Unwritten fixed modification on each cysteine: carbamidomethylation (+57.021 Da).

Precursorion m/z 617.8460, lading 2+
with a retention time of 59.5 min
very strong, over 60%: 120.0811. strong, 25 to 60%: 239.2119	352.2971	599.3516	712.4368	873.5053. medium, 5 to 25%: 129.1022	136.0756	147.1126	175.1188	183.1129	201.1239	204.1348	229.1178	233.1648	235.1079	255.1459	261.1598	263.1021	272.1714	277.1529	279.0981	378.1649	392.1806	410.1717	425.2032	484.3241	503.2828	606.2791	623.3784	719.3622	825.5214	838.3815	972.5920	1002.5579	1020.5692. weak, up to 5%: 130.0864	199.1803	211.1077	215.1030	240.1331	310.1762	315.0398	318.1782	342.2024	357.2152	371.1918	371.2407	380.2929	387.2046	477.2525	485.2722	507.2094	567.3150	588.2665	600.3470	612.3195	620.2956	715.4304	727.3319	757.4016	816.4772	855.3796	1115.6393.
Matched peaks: 175.1188 y1+ | 272.1714 y2+ | 371.2407 y3+ | 484.3241 y4+ | 599.3516 y5+ | 712.4368 y6+ | 825.5214 y7+ | 972.5920 y8+ | 263.1021 b2+ | 410.1717 b3+ | 255.1459 y2-NH3+ | 235.1079 a2+ | 201.1239 ID-CO internal | 229.1178 ID internal | 233.1648 FL-CO internal | 261.1598 FL internal | 342.2024 LID internal | 120.0811 imm(F)
Assignment: FDFLIDIVPR
Match confidence: 0.99
Could also be: none close
Modified residues: none; Molecular formula: C60H91N13O15; Theoretical neutral mass: 1233.6758 Da; Explained intensity: 48%; Protein match: Nuclear transcription factor Y subunit gamma (NFYC, Q13952); Position in protein: 111-120; Neutral mass: 1233.677 Da

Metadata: Biological source: Homo sapiens. Peptide fragmentation: HCD.